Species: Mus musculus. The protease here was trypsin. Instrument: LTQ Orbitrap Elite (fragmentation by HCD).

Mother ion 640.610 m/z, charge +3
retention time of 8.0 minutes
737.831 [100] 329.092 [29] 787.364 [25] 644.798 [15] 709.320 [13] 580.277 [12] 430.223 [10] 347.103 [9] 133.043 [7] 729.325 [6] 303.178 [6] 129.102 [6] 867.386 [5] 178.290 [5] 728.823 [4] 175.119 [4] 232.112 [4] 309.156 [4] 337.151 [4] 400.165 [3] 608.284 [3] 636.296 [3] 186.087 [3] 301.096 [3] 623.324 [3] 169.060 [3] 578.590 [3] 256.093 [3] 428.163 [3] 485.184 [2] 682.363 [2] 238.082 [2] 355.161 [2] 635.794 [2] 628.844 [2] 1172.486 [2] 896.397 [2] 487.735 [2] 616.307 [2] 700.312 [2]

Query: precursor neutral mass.
That works out to 1918.808 Da: (m/z − 1.00728) × 3.

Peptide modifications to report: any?
Yes. The peptide carries the following: carbamidomethylation on C3.

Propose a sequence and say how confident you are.
EGC[Carbamidomethyl]VGEEGQDSRSPEQR (99%)

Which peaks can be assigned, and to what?
y1 (175.12) | y2 (303.18) | y5 (616.31) | y7²⁺ (430.22) | y8²⁺ (487.74) | y10²⁺ (580.28) | y11²⁺ (644.80) | y12²⁺ (709.32) | y13²⁺ (737.83) | y14²⁺ (787.36) | y15²⁺ (867.39) | y15³⁺ (578.59) | b3 (347.10) | y11-H2O²⁺ (635.79) | y12-H2O²⁺ (700.31) | y13-H2O²⁺ (728.82) | b2-H2O (169.06) | b3-H2O (329.09) | b4-H2O (428.16) | b5-H2O (485.18) | int. GQ (186.09) | int. PEQ-H2O (337.15) | int. PEQ (355.16) | imm C(cam) (133.04) | y11-H2O²⁺+i (636.30) | y13-H2O²⁺+i (729.33)